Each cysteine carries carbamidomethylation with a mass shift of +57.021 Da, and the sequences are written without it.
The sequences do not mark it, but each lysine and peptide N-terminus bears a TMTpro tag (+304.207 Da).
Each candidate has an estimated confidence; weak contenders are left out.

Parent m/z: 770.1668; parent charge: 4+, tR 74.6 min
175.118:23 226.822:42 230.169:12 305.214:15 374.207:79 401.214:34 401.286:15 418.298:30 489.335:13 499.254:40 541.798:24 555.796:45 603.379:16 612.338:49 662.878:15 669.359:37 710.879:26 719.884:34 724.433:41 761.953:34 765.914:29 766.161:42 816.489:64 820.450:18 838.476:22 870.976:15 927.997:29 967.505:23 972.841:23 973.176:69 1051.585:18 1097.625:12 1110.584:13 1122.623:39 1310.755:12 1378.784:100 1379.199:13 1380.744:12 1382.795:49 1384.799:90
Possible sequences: {"RGNDYSILNTVSENLTYKPER": "confident"}
Monoisotopic mass: 3076.6439 Da
Explained intensity: 47%
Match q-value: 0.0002
Neutral mass: 3076.638 Da
Residues whose order the peaks leave open: R1-D4, Y5-S6, V11-E13, N14-L15, T16-K18, P19-E20
Peaks accounted for: {"374.21": "b4++", "816.49": "y4-NH3", "612.34": "b8++", "555.80": "b7++", "766.16": "precursor-NH3++++ isotope", "499.25": "b6++", "669.36": "b9++", "401.21": "y3", "719.88": "b10++", "928.00": "y13++", "765.91": "precursor-NH3++++", "710.88": "b10-H2O++", "175.12": "y1", "820.45": "y11++", "870.98": "y12++", "305.21": "intact tag", "662.88": "y8++", "1110.58": "b7", "1097.63": "y6"}
Likely interfering peptide: LANVNPPELLR, charge 2, m/z 770.46; its peaks: y3 401.29, b2 489.34, b3 603.38, y6 724.43, y7 838.48, y9 1051.59, y10 1122.62

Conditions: Cleaved with trypsin. Note that the instrument was Orbitrap Fusion Lumos.